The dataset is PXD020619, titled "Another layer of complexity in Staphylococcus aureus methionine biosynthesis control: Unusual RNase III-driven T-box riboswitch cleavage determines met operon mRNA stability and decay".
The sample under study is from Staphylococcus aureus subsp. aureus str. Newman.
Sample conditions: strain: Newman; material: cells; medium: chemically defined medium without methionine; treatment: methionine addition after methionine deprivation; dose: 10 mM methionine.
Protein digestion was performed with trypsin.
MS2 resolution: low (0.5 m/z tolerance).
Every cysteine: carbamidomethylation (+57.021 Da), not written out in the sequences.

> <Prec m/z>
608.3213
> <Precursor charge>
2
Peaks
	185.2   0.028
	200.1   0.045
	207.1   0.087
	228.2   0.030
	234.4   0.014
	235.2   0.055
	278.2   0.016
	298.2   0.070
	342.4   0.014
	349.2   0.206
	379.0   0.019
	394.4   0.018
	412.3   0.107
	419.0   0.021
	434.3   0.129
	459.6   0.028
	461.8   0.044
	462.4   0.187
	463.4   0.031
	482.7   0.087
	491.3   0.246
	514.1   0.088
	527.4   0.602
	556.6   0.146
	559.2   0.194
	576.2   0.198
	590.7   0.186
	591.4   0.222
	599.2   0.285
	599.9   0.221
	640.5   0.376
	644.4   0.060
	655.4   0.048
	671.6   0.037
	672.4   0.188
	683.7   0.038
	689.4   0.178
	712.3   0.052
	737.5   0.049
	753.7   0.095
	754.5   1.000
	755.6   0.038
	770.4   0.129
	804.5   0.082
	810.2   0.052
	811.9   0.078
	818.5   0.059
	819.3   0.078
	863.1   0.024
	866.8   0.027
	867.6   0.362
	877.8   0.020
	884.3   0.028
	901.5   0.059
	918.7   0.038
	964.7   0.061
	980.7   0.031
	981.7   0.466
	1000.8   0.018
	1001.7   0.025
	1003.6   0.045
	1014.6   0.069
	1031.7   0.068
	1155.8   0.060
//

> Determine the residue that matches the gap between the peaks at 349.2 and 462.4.
Spacing 113.2 -> leucine or isoleucine (L/I), residue mass 113.1.

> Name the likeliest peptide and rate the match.
AYNLNLDNIR[Label:13C(6)15N(4)]
How sure: 99%

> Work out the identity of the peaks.
ion	m/z
y1+	185.2
a2+	207.1
b2+	235.2
y2+	298.2
b3+	349.2
y3-H2O+	394.4
y3+	412.3
a4+	434.3
b4+	462.4
b4+ isotope	463.4
y8++	491.3
y4+	527.4
parent-H2O++	599.2
y5+	640.5
b6-NH3+	672.4
b6+	689.4
y6-NH3+	737.5
y6+	754.5
y6+ isotope	755.6
b7+	804.5
y7+	867.6
b8-NH3+	901.5
b8+	918.7
y8-NH3+	964.7
y8+	981.7
a9+	1003.6
b9-NH3+	1014.6
b9+	1031.7

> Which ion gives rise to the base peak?
For m/z 754.5, the assignment is y6+: the last 6 residues (NLDNIR), charge 1+.

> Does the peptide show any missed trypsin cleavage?
There are none.

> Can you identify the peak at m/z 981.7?
The peak at m/z 981.7 is y8+: the last 8 residues (NLNLDNIR), charge 1+.

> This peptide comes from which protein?
Probable ergothioneine transporter EgtUBC (NWMN_0691, A0A0H3KF25), residues 387 to 396.